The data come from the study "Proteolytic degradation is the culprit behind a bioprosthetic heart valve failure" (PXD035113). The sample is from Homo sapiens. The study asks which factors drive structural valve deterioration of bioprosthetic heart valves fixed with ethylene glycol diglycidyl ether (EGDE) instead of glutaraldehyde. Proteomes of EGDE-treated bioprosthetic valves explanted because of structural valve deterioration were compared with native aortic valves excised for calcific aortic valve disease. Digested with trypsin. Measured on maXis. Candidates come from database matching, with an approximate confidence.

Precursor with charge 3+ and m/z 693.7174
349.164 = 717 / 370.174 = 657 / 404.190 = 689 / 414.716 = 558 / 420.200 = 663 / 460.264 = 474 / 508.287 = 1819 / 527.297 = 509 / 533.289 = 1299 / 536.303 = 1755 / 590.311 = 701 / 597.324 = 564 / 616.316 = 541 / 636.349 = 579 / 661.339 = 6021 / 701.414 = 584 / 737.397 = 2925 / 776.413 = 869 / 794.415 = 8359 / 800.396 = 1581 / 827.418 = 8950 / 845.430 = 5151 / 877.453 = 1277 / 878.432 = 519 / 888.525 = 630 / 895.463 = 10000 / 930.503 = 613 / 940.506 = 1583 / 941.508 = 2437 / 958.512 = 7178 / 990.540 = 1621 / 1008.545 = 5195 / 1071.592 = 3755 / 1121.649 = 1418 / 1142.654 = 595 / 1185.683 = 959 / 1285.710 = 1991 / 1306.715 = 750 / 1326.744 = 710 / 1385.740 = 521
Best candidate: (cam)-GPHALGAPSLLLTGTQLYGR (confidence 0.40); alternatively GPH(cam)ALGAPSLLLTGTQLYGR (confidence 0.30); alternatively anything else (confidence 0.30)
The doubt is over which residue is modified.
Neutral mass: 2078.130 Da
Peaks accounted for (top candidate):
b3	349.164
b4	420.200
y4	508.287
b11-H2O 2+	527.297
b5	533.289
b11 2+	536.303
b6	590.311
y5	636.349
b7	661.339
y6	737.397
y7-H2O	776.413
y7	794.415
b9-H2O	827.418
b9	845.430
y8-H2O	877.453
y8-NH3	878.432
y8	895.463
b10-H2O	940.506
b10	958.512
y9-H2O	990.540
y9	1008.545
b11	1071.592
y10	1121.649
b13	1285.710